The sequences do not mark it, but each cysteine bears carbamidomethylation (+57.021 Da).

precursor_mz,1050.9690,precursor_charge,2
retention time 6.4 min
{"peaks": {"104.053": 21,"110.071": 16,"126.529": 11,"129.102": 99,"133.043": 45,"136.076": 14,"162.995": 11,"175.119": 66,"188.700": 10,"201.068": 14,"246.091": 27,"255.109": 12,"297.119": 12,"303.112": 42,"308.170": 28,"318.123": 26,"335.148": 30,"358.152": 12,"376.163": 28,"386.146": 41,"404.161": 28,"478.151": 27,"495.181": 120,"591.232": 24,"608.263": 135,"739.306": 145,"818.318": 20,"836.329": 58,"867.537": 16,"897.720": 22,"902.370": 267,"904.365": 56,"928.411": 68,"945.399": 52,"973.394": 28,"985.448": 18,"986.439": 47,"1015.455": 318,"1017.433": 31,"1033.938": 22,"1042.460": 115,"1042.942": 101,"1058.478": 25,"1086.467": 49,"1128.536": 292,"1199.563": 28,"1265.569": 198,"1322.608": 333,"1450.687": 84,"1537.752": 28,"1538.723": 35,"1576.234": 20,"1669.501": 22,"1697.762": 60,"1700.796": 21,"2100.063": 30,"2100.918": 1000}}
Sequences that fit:
  MNGTCSKGHLLYMLCCR (confident, 99%)
Calculated mass: 2099.9195 Da
Precursor mass error: +1.9 ppm
Intensity explained: 82%
Cleavages seen: 16 of 16
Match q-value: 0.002
Source protein: Alpha-defensin 24 (Defa24, Q5G865)
Organism: Mus musculus
Neutral mass: 2099.923 Da
Peak annotations: y1 +R at 175.119, y2 +C at 335.148, y3 +C at 495.181, y4 +L at 608.263, y5 +M at 739.306, y6 +Y at 902.370, y7 +L at 1015.455, y8 +L at 1128.536, y10 +GH at 1322.608, y11 +K at 1450.687, y12 +S at 1537.752, y13 +C at 1697.762, y15 2+ +GT at 928.411, y16 2+ +N at 985.448, b2 +MN at 246.091, b3 +G at 303.112, b4 +T at 404.161, b8 at 836.329, b9 +H at 973.394, b10 +L at 1086.467, b11 +L at 1199.563, y2-NH3 at 318.123, y3-NH3 at 478.151, y4-NH3 at 591.232, b4-H2O at 386.146, b8-H2O at 818.318, a4 at 376.163, a9 at 945.399, p-NH3 2+ at 1042.460, p at 2100.918, GHL internal at 308.170, immonium M at 104.053, immonium H at 110.071, immonium C(cam) at 133.043, immonium Y at 136.076

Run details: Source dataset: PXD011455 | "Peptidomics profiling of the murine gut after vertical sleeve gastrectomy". The analysed material came from Mus musculus. Note that the peptides were measured with no protease digestion. Instrument of acquisition: Q Exactive.